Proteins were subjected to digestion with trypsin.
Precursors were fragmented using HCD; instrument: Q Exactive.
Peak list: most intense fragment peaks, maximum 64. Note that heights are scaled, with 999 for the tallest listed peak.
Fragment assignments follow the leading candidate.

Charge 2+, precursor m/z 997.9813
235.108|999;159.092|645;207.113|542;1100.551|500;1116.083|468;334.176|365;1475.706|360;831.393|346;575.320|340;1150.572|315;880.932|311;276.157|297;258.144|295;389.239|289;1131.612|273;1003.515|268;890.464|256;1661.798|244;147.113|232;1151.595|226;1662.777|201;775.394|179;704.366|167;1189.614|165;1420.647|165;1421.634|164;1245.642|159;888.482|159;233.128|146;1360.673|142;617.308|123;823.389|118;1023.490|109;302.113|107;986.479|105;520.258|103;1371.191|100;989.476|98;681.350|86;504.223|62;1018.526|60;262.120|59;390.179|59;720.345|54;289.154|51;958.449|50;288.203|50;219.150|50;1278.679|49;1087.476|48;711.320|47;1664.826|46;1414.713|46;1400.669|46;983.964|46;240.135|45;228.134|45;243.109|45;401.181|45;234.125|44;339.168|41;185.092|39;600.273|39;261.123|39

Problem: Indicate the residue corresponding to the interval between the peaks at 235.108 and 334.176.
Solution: Peak-to-peak difference 99.068; matches valine (V), residue mass 99.068.

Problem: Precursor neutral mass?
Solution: Result 1993.948 Da; calc: (m/z − 1.00728) × 2.

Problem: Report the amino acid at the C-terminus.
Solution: The residue is lysine (K).

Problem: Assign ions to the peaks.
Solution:
147.113,y1
276.157,y2
389.239,y3
575.320,y4
704.366,y5
775.394,y6
888.482,y7
1003.515,y8
1131.612,y9
1245.642,y10
1360.673,y11
1475.706,y12
1661.798,y13
831.393,y13^2
880.932,y14^2
235.108,b2
334.176,b3
520.258,b4
1420.647,b12
258.144,y2-H2O
986.479,y8-NH3
207.113,a2
989.476,precursor-NH3^2
302.113,internal WD
401.181,internal VWD
159.092,immonium W

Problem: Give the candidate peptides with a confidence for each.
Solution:
1. AYVWDN[Deamidated]NKDLAEWLEK (confidence 0.90)
2. AYVWDNN[Deamidated]KDLAEWLEK (confidence 0.05)
The peaks do not settle the modification site.

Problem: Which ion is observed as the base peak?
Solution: m/z: 235.108 | Ion: b2 | Description: the first 2 residues (AY), charge 1+

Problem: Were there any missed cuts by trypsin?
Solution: 1 (after K8).